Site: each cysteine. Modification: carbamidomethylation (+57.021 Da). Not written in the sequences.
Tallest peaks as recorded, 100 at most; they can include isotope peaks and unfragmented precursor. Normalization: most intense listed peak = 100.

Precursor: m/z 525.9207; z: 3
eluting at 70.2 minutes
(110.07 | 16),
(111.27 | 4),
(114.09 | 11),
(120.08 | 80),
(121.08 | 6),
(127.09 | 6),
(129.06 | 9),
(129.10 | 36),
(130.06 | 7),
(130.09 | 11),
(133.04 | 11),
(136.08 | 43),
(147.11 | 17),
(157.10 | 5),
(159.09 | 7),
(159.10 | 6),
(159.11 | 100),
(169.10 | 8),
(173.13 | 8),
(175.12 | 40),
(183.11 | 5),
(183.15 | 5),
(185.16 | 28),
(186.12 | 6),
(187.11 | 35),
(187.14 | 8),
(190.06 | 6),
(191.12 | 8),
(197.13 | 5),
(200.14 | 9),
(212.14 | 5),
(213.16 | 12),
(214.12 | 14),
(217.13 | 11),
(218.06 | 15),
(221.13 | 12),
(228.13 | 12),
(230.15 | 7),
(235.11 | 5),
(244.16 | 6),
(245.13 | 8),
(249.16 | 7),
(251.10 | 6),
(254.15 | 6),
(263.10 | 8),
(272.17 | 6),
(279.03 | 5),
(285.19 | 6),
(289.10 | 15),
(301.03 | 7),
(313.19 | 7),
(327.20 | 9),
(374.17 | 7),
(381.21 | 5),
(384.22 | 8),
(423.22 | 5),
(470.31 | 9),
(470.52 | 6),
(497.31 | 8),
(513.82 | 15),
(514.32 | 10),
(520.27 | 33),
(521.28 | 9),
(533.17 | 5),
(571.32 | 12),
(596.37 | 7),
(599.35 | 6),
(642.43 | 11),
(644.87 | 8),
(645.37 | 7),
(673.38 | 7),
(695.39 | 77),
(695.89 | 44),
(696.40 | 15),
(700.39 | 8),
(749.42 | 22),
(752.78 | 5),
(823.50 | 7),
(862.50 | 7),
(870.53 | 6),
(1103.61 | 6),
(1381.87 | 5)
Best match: CGAFDYITKPFEK
Certainty: firm, 99%
Molecular formula: C73H106N16O21S
Theoretical neutral mass: 1574.7439 Da
Error: -2.3 ppm
Bond coverage: 7 of 12
From protein: Sigma54 dependent transcriptional regulator (NITMOv2_4539, A0A0K2GIZ2)
Location: 108-120
Species: Nitrospira moscoviensis
Measured neutral mass: 1574.740 Da
Order not shown by the fragments: C1-G2, F4-Y6, T8-K9, F11-E12
Marked peaks:
| m/z | ion |
|---|---|
| 120.08 | imm F |
| 121.08 | imm F 13C |
| 129.10 | y1-H2O |
| 130.09 | y1-NH3 |
| 133.04 | a1 |
| 136.08 | imm Y |
| 147.11 | y1 |
| 190.06 | a2 |
| 218.06 | b2 |
| 289.10 | b3 |
| 327.20 | internal-TKP |
| 423.22 | y3 |
| 520.27 | y4 |
| 521.28 | y4 13C |
| 533.17 | b5-H2O |
| 749.42 | y6 |
| 862.50 | y7 |

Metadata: The origin of the sample is Nitrospira moscoviensis. Sample conditions: run type: fraction series; strain: M-1; genome: NZ_CP011801.1; material: cells; medium: NOB mineral salts medium with nitrite; setting: membrane bioreactor, steady state; extract: soluble protein fraction, high pH reversed-phase fractionated; fraction: high pH fraction 6. Enzymatic digestion was performed using trypsin. Which instrument? Q Exactive.